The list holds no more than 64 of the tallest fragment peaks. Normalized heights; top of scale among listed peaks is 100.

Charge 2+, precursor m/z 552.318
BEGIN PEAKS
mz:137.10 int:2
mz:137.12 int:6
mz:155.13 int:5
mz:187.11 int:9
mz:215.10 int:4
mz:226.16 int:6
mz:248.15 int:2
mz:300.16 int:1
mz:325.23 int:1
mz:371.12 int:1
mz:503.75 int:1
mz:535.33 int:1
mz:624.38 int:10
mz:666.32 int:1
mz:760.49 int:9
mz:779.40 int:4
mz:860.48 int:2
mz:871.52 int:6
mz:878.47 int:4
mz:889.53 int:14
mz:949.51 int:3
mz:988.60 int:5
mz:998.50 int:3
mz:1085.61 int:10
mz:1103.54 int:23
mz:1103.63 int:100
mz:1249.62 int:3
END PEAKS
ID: DVEK(+8)GELVAK(+8)
Match confidence: 0.99
Molecular formula: C35[13C]12H82N8[15N]4O17
Calculated mass: 1102.6205 Da
Share of listed intensity explained: 80%
Cleavages seen: 8 of 9
Protein: Retinol dehydrogenase 11 (RDH11, Q8TC12)
Protein positions: 74-83
Protein's organism: Homo sapiens
Observed mass: 1102.621 Da
Peaks accounted for: 1103.63 = precursor, 889.53 = y8, 624.38 = y6, 187.11 = a2, 760.49 = y7, 871.52 = y8-H2O, 226.16 = y2, 137.12 = y1-H2O, 155.13 = y1, 988.60 = y9, 215.10 = b2, 779.40 = b7, 878.47 = b8, 949.51 = b9, 666.32 = b6, 300.16 = internal-GEL, 325.23 = y3

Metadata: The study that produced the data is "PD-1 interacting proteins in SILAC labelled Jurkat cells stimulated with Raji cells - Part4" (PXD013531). This one is from Homo sapiens. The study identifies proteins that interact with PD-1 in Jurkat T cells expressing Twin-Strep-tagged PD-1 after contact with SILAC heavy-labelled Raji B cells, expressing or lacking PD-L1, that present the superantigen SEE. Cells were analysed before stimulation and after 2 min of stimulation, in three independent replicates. Protease: trypsin. MS instrument: Orbitrap Fusion Lumos. Multiply charged fragments may be listed at their singly charged m/z, since the data were charge-deconvoluted.